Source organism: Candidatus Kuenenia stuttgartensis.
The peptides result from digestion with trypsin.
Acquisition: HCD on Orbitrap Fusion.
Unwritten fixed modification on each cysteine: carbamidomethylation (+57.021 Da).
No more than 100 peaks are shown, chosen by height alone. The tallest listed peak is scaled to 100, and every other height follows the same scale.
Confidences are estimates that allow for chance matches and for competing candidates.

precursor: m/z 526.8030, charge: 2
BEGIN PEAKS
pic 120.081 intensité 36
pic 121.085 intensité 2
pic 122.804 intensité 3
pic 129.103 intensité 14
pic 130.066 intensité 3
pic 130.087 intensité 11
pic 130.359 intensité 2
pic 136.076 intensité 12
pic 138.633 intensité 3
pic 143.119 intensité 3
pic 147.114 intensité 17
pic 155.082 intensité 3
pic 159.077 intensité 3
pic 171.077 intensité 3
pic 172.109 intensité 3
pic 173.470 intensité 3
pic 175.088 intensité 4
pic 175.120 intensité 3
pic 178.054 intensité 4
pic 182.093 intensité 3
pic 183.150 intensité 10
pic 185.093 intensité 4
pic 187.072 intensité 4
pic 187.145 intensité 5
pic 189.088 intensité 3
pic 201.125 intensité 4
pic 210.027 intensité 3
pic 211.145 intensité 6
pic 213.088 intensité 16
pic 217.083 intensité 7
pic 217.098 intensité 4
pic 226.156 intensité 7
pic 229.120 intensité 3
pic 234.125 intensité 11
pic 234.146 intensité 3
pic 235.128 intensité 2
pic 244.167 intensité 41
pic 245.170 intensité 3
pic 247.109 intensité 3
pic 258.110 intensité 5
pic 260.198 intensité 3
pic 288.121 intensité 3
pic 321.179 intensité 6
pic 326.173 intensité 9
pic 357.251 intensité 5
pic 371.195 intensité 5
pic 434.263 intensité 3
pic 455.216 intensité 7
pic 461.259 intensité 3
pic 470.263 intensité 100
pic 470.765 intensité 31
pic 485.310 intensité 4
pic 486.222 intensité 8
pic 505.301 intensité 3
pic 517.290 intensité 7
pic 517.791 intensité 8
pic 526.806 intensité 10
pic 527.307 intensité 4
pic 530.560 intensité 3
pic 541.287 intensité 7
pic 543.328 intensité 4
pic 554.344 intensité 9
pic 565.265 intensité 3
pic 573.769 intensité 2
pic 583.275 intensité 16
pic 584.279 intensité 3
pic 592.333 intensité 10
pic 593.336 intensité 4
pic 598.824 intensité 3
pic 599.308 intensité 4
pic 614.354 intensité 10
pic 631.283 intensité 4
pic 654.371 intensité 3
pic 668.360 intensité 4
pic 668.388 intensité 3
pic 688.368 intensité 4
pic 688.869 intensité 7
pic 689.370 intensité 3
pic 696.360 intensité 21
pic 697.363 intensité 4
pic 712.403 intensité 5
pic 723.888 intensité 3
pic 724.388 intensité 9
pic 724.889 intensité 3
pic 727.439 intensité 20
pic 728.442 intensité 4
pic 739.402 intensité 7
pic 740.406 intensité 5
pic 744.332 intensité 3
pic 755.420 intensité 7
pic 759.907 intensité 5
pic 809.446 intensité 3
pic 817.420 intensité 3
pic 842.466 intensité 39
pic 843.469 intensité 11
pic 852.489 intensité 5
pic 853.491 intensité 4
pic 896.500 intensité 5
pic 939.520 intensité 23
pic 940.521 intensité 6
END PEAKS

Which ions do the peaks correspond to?
y1+ +K at 147.11; y2+ +P at 244.17; y3+ +I at 357.25; y4+ +Q at 485.31; y5+ +E at 614.35; y6+ +L at 727.44; y7+ +D at 842.47; y8+ +P at 939.52; y8++ at 470.26; b2+ +LP at 211.15; b3+ +D at 326.17; b6+ +LEQ at 696.36; b7+ +I at 809.45; y1-H2O+ at 129.10; y1-NH3+ at 130.09; y2-H2O+ at 226.16; y8-H2O++ at 461.26; a2+ at 183.15; a6+ at 668.36; p++ at 526.81; internal PD-CO at 185.09; internal DL-CO at 201.13; internal PD at 213.09; internal DL at 229.12; internal EQ at 258.11; internal LEQ at 371.20; internal PDLE at 455.22; internal DLEQ at 486.22; internal PDLEQ at 583.28; y2+ isotope at 245.17; y8++ isotope at 470.77; p++ isotope at 527.31; internal PDLEQ isotope at 584.28; b6+ isotope at 697.36; y6+ isotope at 728.44; y7+ isotope at 843.47; y8+ isotope at 940.52

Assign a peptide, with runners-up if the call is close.
LPDLEQIPK [99%]
Apparently also in the isolation window: QALFSALSSK, charge 2, m/z 526.29; its peaks: y2+ at 234.15; y3+ at 321.18; y4+ at 434.26; y5+ at 505.30; y6+ at 592.33; y7+ at 739.40; y8+ at 852.49